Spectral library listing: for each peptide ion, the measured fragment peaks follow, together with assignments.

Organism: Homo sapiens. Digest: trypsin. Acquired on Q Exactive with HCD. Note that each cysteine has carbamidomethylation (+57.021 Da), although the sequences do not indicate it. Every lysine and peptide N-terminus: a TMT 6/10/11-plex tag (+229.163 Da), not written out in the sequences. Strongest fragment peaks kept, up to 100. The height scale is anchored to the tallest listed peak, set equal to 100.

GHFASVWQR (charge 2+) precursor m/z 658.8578
101.072: 2 (Q immonium) | 110.072: 35 (H immonium) | 112.087: 6 (R-NH3 immonium)
116.071: 6 | 120.081: 16 (F immonium) | 132.081: 2
155.126: 3 | 156.123: 6 | 157.132: 7
158.092: 7 (y(1)-NH3+) | 158.138: 4 | 159.092: 26 (W immonium)
159.133: 8 | 170.060: 3 | 171.076: 3
175.119: 40 (y(1)+) | 175.156: 6 | 176.159: 7
186.153: 6 | 188.159: 9 | 204.112: 2
230.170: 80 (cleaved tag) | 242.228: 2 | 247.177: 2
248.181: 100 | 259.196: 6 (a(1)+) | 268.139: 2
273.214: 2 | 285.134: 2 (internal-HF) | 286.153: 7 (y(2)-NH3+)
287.192: 15 (b(1)+) | 298.118: 2 | 301.207: 3
303.176: 2 (y(2)+) | 315.146: 2 (internal-WQ) | 321.682: 8 (b(4)++)
330.288: 2 | 356.195: 11 (b(5)-H2O++) | 365.198: 10 (b(5)++)
367.228: 3 | 376.275: 18 | 390.201: 2
392.226: 2 | 396.255: 10 (a(2)+) | 400.734: 3
405.727: 2 (b(6)-H2O++) | 424.251: 23 (b(2)+) | 455.204: 8
472.230: 7 (y(3)-NH3+) | 473.329: 31 | 489.255: 6 (y(3)+)
543.326: 3 (a(3)+) | 554.275: 3 | 571.321: 12 (b(3)+)
572.313: 2 | 576.300: 3 | 588.341: 2
611.834: 3 | 613.347: 2 | 614.356: 3 (a(4)+)
626.890: 2 | 642.357: 11 (b(4)+) | 649.850: 3 (p-H2O++)
650.356: 3 (p-H2O++ isotope) | 660.458: 2 | 673.746: 2
675.355: 8 (y(5)+) | 682.373: 3 | 701.387: 3
702.403: 2 | 711.371: 11 (b(5)-H2O+) | 713.398: 2
729.387: 26 (b(5)+) | 743.779: 2 | 746.394: 17 (y(6)+)
783.448: 2 | 795.457: 2 | 800.457: 8 (a(6)+)
810.444: 6 (b(6)-H2O+) | 825.482: 2 | 825.827: 2
826.159: 2 | 826.503: 3 | 828.456: 14 (b(6)+)
893.457: 15 (y(7)+) | 908.508: 6 | 908.997: 3
911.523: 2 | 986.538: 2 (a(7)+) | 1014.523: 6 (b(7)+)
1030.514: 8 (y(8)+) | 1031.537: 3 | 1087.534: 9
1142.553: 8 | 1143.569: 8 | 1145.548: 2
1158.579: 14 | 1159.584: 30 | 1160.581: 33
1161.589: 35
Certainty: 99%

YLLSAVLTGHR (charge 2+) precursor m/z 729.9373
101.071: 3 | 110.072: 16 (H immonium) | 112.087: 3 (R-NH3 immonium)
120.081: 13 | 133.043: 3 | 136.076: 7 (Y immonium)
158.092: 6 (y(1)-NH3+) | 159.092: 6 | 171.076: 2
173.150: 6 | 175.119: 22 (y(1)+) | 175.156: 4
186.153: 4 | 188.160: 8 | 197.129: 3
229.168: 6 | 229.188: 1 | 230.170: 100 (cleaved tag)
248.181: 21 | 283.141: 1 | 295.152: 2 (y(2)-NH3+)
301.208: 4 | 301.244: 9 | 312.177: 1 (y(2)+)
315.260: 6 | 321.214: 1 | 329.239: 12
343.256: 8 | 349.244: 3 | 365.240: 5 (a(1)+)
374.226: 1 | 376.276: 22 | 377.239: 13
382.211: 1 | 393.234: 14 (b(1)+) | 415.288: 1
430.286: 1 | 442.325: 3 | 453.223: 2 (y(4)-NH3+)
457.294: 2 | 462.329: 3 | 473.332: 5
477.322: 2 | 489.364: 6 | 490.319: 10
492.307: 6 | 504.335: 3 | 506.319: 9 (b(2)+)
512.850: 2 | 513.360: 4 | 543.370: 1
588.431: 3 | 591.373: 4 | 614.406: 3
617.362: 2 | 617.863: 3 | 619.400: 5 (b(3)+)
663.407: 2 | 670.414: 1 | 684.348: 3
686.449: 1 | 691.403: 3 | 692.419: 7
699.924: 1 | 704.440: 2 | 706.437: 6 (b(4)+)
720.926: 2 (p-H2O++) | 721.416: 4 (p-NH3++) | 721.925: 4
759.473: 3 | 772.450: 2 | 777.472: 8 (b(5)+)
797.435: 3 | 804.480: 1 | 805.501: 2
834.522: 2 | 840.470: 6 (y(8)+) | 843.512: 1
856.527: 1 | 868.438: 2 | 876.538: 8 (b(6)+)
901.585: 1 | 953.550: 9 (y(9)+) | 967.500: 4
969.622: 5 | 983.518: 1 | 989.619: 3 (b(7)+)
1066.637: 8 (y(10)+) | 1130.558: 8 | 1137.613: 1
1229.670: 8 | 1257.681: 1 | 1284.676: 2
1285.683: 2 | 1299.737: 1 | 1300.719: 9
1301.717: 22 | 1302.722: 26 | 1305.752: 11
1306.731: 2
Certainty: 99%

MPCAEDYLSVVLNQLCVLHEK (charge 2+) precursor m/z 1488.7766
103.714: 2 | 110.071: 9 (H immonium) | 136.075: 3 (Y immonium)
173.150: 6 | 175.156: 5 | 186.153: 4
188.160: 5 | 229.168: 4 | 230.096: 4 (internal-PC-CO)
230.170: 100 (cleaved tag) | 238.118: 2 | 243.109: 4 (internal-NQ)
258.091: 10 (internal-PC) | 267.109: 2 (internal-HE) | 329.128: 8 (internal-PCA)
332.215: 2 | 333.216: 45 (a(1)+) | 356.193: 5 (internal-LNQ)
360.208: 4 | 361.120: 2 (internal-CAE) | 361.211: 76 (b(1)+)
373.189: 2 (internal-LCV) | 376.276: 32 (y(1)+) | 430.175: 2
458.172: 12 (internal-PCAE) | 458.266: 3 (b(2)+) | 476.141: 3
487.315: 3 | 504.316: 2 | 505.318: 37 (y(2)+)
527.193: 4 | 548.735: 2 | 555.187: 4
573.197: 20 (internal-PCAED) | 590.303: 5 (a(3)+) | 605.275: 2
618.294: 11 (b(3)+) | 639.788: 5 | 641.371: 5
642.377: 75 (y(3)+) | 648.793: 2 | 661.338: 7 (a(4)+)
689.327: 18 (b(4)+) | 690.344: 3 | 708.264: 5
718.249: 2 | 728.377: 2 | 736.260: 6 (internal-PCAEDY)
737.432: 2 | 747.862: 3 | 754.456: 3
755.461: 42 (y(4)+) | 790.379: 5 (a(5)+) | 818.373: 14 (b(5)+)
821.349: 4 | 849.344: 5 | 854.529: 13 (y(5)+)
861.419: 3 | 904.351: 2 | 918.364: 3
923.547: 2 | 925.450: 3 | 932.394: 3
933.401: 56 (b(6)+) | 936.380: 4 | 997.539: 2 (y(6)-NH3+)
1014.561: 20 (y(6)+) | 1017.427: 3 | 1035.440: 2
1068.470: 4 (a(7)+) | 1096.464: 21 (b(7)+) | 1127.646: 12 (y(7)+)
1134.511: 2 | 1181.552: 3 (a(8)+) | 1209.548: 18 (b(8)+)
1238.680: 4 (y(8)-NH3+) | 1255.704: 6 (y(8)+) | 1268.586: 2 (a(9)+)
1278.567: 8 (b(9)-H2O+) | 1296.581: 15 (b(9)+) | 1301.149: 2 (b(20)++)
1308.673: 4 (y(20)++) | 1352.719: 3 (y(9)-NH3+) | 1367.654: 2 (a(10)+)
1369.746: 13 (y(9)+) | 1377.637: 11 (b(10)-H2O+) | 1395.649: 11 (b(10)+)
1479.808: 2 | 1480.251: 5 (p-NH3++) | 1482.832: 14 (y(10)+)
1494.719: 13 (b(11)+) | 1581.900: 11 (y(11)+) | 1607.806: 5 (b(12)+)
1680.969: 4 (y(12)+) | 1721.838: 2 (b(13)+) | 1767.999: 8 (y(13)+)
1849.908: 2 (b(14)+) | 1881.091: 3 (y(14)+) | 2044.153: 3 (y(15)+)
2617.244: 2
Certainty: 99%